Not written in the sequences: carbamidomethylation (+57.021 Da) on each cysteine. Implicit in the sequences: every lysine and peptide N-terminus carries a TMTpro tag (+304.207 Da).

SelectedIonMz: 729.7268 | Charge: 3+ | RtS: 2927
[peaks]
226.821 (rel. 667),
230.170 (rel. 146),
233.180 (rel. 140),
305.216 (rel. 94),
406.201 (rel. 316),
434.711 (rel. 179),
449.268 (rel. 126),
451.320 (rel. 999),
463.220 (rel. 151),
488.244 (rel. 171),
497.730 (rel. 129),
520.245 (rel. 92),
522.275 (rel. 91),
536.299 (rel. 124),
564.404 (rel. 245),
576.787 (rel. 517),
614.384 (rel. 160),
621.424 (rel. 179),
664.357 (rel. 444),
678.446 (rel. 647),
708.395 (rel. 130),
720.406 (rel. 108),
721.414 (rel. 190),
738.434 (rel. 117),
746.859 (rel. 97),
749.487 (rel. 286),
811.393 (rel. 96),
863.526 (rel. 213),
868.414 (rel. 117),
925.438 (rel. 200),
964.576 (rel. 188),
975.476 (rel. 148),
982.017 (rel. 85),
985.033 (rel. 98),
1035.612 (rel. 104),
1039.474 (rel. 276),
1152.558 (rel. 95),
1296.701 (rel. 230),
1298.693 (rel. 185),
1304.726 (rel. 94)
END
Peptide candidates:
  GSSQM[+15.9949]GGNIATNAGGIK - very strong, 99%
Theoretical neutral mass: 2186.1611 Da
Precursor mass error: -1.1 ppm
Neutral mass: 2186.159 Da
Residues the ladder does not order: G1-S2
Peak annotations: intact tag (305.216); b2 (449.268); y1 (451.320); b3 (536.299); y2 (564.404); y3 (621.424); b4 (664.357); y4 (678.446); precursor-CH4SO+++ (708.395); y5 (749.487); b5 (811.393); y6 (863.526); b6 (868.414); b7 (925.438); y7 (964.576); b8-CH4SO (975.476); y8 (1035.612); b8 (1039.474); b9 (1152.558)

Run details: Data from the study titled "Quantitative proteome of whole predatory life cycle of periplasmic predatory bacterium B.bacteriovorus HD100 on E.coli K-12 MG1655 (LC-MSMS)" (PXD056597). Species of origin: Bdellovibrio bacteriovorus HD100. Recorded for this sample: strain: HD100 and K-12 MG1655; material: cell pellet; genotype: wild type; medium: Ca/HEPES buffer. Digest: trypsin. MS used: Orbitrap Fusion Lumos.